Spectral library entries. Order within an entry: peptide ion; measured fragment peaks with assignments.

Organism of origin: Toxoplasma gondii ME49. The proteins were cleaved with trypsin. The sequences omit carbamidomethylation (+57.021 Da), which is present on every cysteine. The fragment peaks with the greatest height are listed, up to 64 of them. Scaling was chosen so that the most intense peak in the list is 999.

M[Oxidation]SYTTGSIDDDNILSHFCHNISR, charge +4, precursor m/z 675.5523
<peaks>
921.913 | 999 = y15 2+
635.808 | 472 = y10 2+
864.398 | 434 = y14 2+
913.402 | 296 = y15-NH3 2+
726.286 | 241
579.261 | 241 = y9 2+
235.077 | 231 = b2
1050.482 | 230 = y18 2+
806.876 | 227
630.377 | 226
731.406 | 220
749.874 | 215 = y12 2+ isotope
933.435 | 191 = y7
732.420 | 189
963.470 | 172
692.350 | 166 = y11 2+
927.941 | 162
398.140 | 159 = b3
666.862 | 158
207.080 | 155 = a2
535.751 | 149 = y8 2+
1101.509 | 148
744.300 | 146
1177.557 | 145
708.262 | 143
749.370 | 133 = y12 2+
871.454 | 122
680.298 | 122
631.361 | 118
489.277 | 118 = y4
1176.553 | 111
1157.524 | 106 = y9
173.128 | 105
978.455 | 104 = y16 2+
831.468 | 102
786.377 | 98
346.098 | 95
1041.976 | 94 = y18-NH3 2+
1021.971 | 94 = y17 2+
573.243 | 94
644.025 | 93
237.123 | 91
1070.485 | 91 = y8
230.109 | 90
175.118 | 89 = y1
641.298 | 89
619.311 | 88
201.117 | 88
912.906 | 87 = y15-H2O 2+
266.147 | 86
571.272 | 85
626.320 | 85
639.274 | 84
564.237 | 82
155.118 | 81
159.081 | 81
582.273 | 80
727.305 | 80
615.296 | 80
499.192 | 80
640.796 | 80
171.097 | 80
661.166 | 79
460.141 | 78
</peaks>
P(correct): 99%

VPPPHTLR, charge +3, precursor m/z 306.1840
<peaks>
360.711 | 999 = y6 2+
409.238 | 498 = y7 2+
623.363 | 306 = y5
273.161 | 277 = y7 3+
312.185 | 260 = y5 2+
263.658 | 160 = y4 2+
267.157 | 157
169.134 | 114 = a2
361.202 | 103
249.637 | 96
297.637 | 93
720.416 | 80 = y6
195.113 | 70 = PP internal
498.266 | 70
297.164 | 62
175.119 | 60 = y1
389.251 | 59 = y3
351.705 | 58 = y6-H2O 2+
300.178 | 57 = parent-H2O 3+
254.653 | 48 = y4-H2O 2+
526.310 | 48 = y4
197.129 | 44 = b2
235.119 | 44 = PH internal
193.926 | 39
303.179 | 38 = y5-H2O 2+
201.118 | 37
288.204 | 36 = y2
400.232 | 36 = y7-H2O 2+
211.936 | 36
170.060 | 35
215.116 | 33
425.215 | 32
167.118 | 31 = PP-CO internal
209.155 | 30
272.172 | 30
262.150 | 27
288.112 | 24
403.230 | 20
375.211 | 20
333.189 | 20
181.097 | 20
438.254 | 18
289.154 | 18
251.150 | 17
508.299 | 17 = y4-H2O
605.352 | 16 = y5-H2O
291.157 | 15
625.346 | 15
480.220 | 15
158.093 | 15 = y1-NH3
331.161 | 14
371.240 | 13 = y3-H2O
423.234 | 13
474.282 | 13
465.217 | 12
276.166 | 12
208.652 | 12
512.298 | 12
255.144 | 12 = y4-NH3 2+
303.214 | 11
214.614 | 11
291.921 | 11
286.498 | 11
317.176 | 11
</peaks>
P(correct): 99%

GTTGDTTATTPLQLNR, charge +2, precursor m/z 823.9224
<peaks>
740.442 | 999 = y6
942.537 | 807 = y8
1114.622 | 658 = y10
1013.576 | 518 = y9
1120.585 | 383
841.487 | 293 = y7
686.103 | 238
1019.501 | 232
414.234 | 214
1076.940 | 212
666.739 | 198
289.162 | 194 = y2
1215.670 | 177 = y11
1286.585 | 170
175.119 | 169 = y1
745.847 | 166
788.140 | 162
1233.671 | 159
940.968 | 158
242.113 | 157 = b3-H2O
687.295 | 156 = b8-H2O
758.347 | 153
755.398 | 152
562.532 | 149
701.701 | 148
675.330 | 148
1119.585 | 144
714.356 | 141
723.265 | 140
539.224 | 140
764.694 | 138
721.172 | 138
585.634 | 137
697.362 | 135
769.779 | 134
807.352 | 130
742.276 | 130
933.751 | 129
853.190 | 129
840.033 | 128
684.816 | 128
1046.626 | 128
645.654 | 126
666.382 | 125
801.336 | 125
670.380 | 122
1232.672 | 122
704.823 | 122
1014.134 | 121
712.016 | 121
739.677 | 120
801.827 | 118
669.284 | 118
1387.719 | 117 = y13
677.579 | 113
864.507 | 113
819.389 | 112
667.412 | 112
1480.047 | 111
889.443 | 110
274.103 | 110 = TGD internal
726.505 | 110
317.158 | 110
871.381 | 108
</peaks>
P(correct): 99%

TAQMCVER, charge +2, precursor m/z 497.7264
<peaks>
694.302 | 999 = y5
822.361 | 950 = y6
145.097 | 624 = a2
563.261 | 577 = y4
402.678 | 525 = y6-H2O 2+
173.092 | 404 = b2
805.335 | 262 = y6-NH3
304.162 | 218 = y2
403.230 | 162 = y3
301.151 | 145 = b3
175.119 | 133 = y1
488.721 | 126 = parent-H2O 2+
403.111 | 122
893.398 | 98 = y7
200.103 | 88 = AQ internal
411.684 | 83 = y6 2+
748.422 | 76
282.134 | 76 = y4 2+
688.375 | 75
967.496 | 71
484.251 | 67
474.717 | 65
804.349 | 59 = y6-H2O
279.134 | 56
553.281 | 54
411.170 | 54
374.713 | 46
670.327 | 45
379.183 | 44
489.242 | 43
219.149 | 43
167.082 | 42
556.278 | 42
491.914 | 41
436.216 | 41
447.202 | 39 = y7 2+
260.106 | 38 = QM internal
438.688 | 38 = y7-NH3 2+
347.655 | 38 = y5 2+
620.325 | 36
613.299 | 36
552.781 | 35
403.170 | 34 = y6-NH3 2+
183.077 | 33
870.444 | 33
173.129 | 32
184.108 | 30
307.129 | 29
147.113 | 29
232.112 | 29 = QM-CO internal
190.119 | 28
502.273 | 28
366.200 | 28
757.360 | 28
573.276 | 26
155.082 | 26 = b2-H2O
689.349 | 25
544.277 | 25
429.684 | 24
480.208 | 24
472.249 | 24
543.775 | 24
369.191 | 24
211.144 | 24
</peaks>
P(correct): 99%

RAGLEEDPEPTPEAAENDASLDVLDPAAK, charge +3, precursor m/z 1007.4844
<peaks>
386.240 | 999 = y4
997.459 | 953 = b9
1195.560 | 889 = b11
771.363 | 634 = b7
913.945 | 588 = y18 2+ isotope
501.261 | 446
828.441 | 391 = y8
1028.561 | 374 = y10
913.439 | 309 = y18 2+
1099.598 | 299 = y11
1328.669 | 298 = y13
941.524 | 209 = y9
614.350 | 208 = y6
227.102 | 194 = PE internal
904.931 | 185 = y18-NH3 2+
961.906 | 177
1457.715 | 177 = y14
298.140 | 173 = PEA internal
782.367 | 168 = b15 2+
498.220 | 164 = PEAAE internal
1214.623 | 150 = y12
1012.495 | 148 = y20 2+
1492.692 | 145 = b14
1177.548 | 133 = b11-H2O
713.419 | 131 = y7
1001.800 | 118 = parent-NH3 3+
711.832 | 115 = b13 2+ isotope
988.436 | 108 = b19-NH3 2+
1155.018 | 103
1421.651 | 102 = b13
1126.043 | 101
1529.749 | 101 = y15 isotope
1440.656 | 99
425.203 | 98 = PEPT internal
711.328 | 97 = b13 2+
1563.729 | 95 = b15
199.108 | 93 = PT internal
1088.513 | 91
496.236 | 88
1600.792 | 88 = y16 isotope
846.893 | 84 = b16 2+
502.247 | 83
1599.779 | 82 = y16
656.336 | 81 = b6
727.288 | 80
914.429 | 79
1151.526 | 79
874.700 | 79
1693.785 | 76
1528.749 | 75 = y15
896.353 | 74
995.806 | 73
218.150 | 72 = y2
1176.612 | 71
746.851 | 70 = b14 2+
615.344 | 70
1167.562 | 70 = a11
904.404 | 70
999.010 | 69
961.428 | 66 = b18 2+
988.914 | 66
952.976 | 63
1117.038 | 62 = y22-NH3 2+
171.113 | 61 = GL internal
</peaks>
P(correct): 99%